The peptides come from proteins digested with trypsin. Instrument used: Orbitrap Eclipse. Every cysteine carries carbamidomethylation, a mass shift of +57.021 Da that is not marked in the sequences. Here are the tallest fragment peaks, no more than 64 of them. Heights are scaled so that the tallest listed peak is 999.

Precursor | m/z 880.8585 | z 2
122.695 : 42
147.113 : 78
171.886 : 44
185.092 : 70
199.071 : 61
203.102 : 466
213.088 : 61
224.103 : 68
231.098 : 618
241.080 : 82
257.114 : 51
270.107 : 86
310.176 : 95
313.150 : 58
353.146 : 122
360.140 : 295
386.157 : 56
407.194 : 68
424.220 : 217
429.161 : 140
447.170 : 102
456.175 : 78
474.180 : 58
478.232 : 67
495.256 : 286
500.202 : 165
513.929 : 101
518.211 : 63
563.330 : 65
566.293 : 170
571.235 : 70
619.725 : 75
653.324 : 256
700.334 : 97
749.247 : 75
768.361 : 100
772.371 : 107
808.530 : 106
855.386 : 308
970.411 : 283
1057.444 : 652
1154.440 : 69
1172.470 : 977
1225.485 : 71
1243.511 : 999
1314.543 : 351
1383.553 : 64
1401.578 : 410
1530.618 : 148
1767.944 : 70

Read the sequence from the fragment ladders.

The precursor's neutral mass is 1759.702 Da, given m/z 880.8585 and charge 2+.

y ions, from the C-terminus, starting at water plus a proton (19.018):
y1 147.113: +128.095 = K
y2 310.176: +163.063 = Y
y3 424.220: +114.044 = N
y4 495.256: +71.036 = A
y5 566.293: +71.037 = A
y6 653.324: +87.031 = S
y8 855.386: +202.062 = a gap consistent with A + M, or D + S
y9 970.411: +115.025 = D
y10 1057.444: +87.033 = S
y11 1172.470: +115.026 = D
y12 1243.511: +71.041 = A
y13 1314.543: +71.032 = A
y14 1401.578: +87.035 = S
y15 1530.618: +129.040 = E
Spacing between the final y ion and MH+: 230.09 = a gap consistent with E + T, or M + V

Series: b; read from: N-terminus; start: a proton (1.007):
b2 231.098: +230.091 = a gap consistent with E + T, or M + V
b3 360.140: +129.042 = E
b4 447.170: +87.030 = S
b5 518.211: +71.041 = A

So far the sequence reads [230.091]ESAADSD[202.062]SAANYK, with masses in place of the unread parts.

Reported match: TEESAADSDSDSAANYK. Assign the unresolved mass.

Gap 230.091 -> TE (230.090)
Gap 202.062 -> SD (202.059)
Its calculated mass is 1759.702 Da, and the precursor gives 1759.702.

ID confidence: 99%
Peaks accounted for:
y1: 147.113
a2: 203.102
b2-H2O: 213.088
b2: 231.098
y2: 310.176
b3: 360.140
y3-NH3: 407.194
y3: 424.220
b4-H2O: 429.161
b4: 447.170
y4-NH3: 478.232
y4: 495.256
b5-H2O: 500.202
b5: 518.211
y5: 566.293
b6-H2O: 571.235
y6: 653.324
y8: 855.386
y9: 970.411
y10: 1057.444
y11: 1172.470
y12: 1243.511
y13: 1314.543
y14: 1401.578
y15: 1530.618